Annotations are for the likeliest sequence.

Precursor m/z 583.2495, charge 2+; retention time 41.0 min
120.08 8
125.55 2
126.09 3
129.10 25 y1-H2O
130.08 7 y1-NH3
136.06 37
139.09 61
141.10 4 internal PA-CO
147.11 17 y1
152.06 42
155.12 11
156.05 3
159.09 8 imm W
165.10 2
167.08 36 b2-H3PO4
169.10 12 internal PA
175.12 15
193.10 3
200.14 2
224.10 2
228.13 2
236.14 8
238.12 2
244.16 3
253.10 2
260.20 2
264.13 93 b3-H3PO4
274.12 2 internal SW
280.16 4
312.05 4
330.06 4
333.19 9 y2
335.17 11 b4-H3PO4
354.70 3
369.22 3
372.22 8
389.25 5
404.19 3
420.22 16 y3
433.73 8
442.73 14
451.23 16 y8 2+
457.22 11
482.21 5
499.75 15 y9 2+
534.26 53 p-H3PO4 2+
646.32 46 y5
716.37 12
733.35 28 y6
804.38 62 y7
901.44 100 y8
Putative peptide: S[Phospho]PPASPESWK, probability 0.99
Modifications: phosphorylation on S1; Formula: C49H73N12O19P; Precursor mass error: -0.7 ppm; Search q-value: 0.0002; Protein: Chromosome alignment-maintaining phosphoprotein 1 (CHAMP1, Q96JM3); Protein's organism: Homo sapiens; Order taken from the database: P6-E7

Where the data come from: The origin of the sample is Homo sapiens. Conditions of this sample: material: cancer cell line. enzyme=trypsin. Recorded on Q Exactive Plus.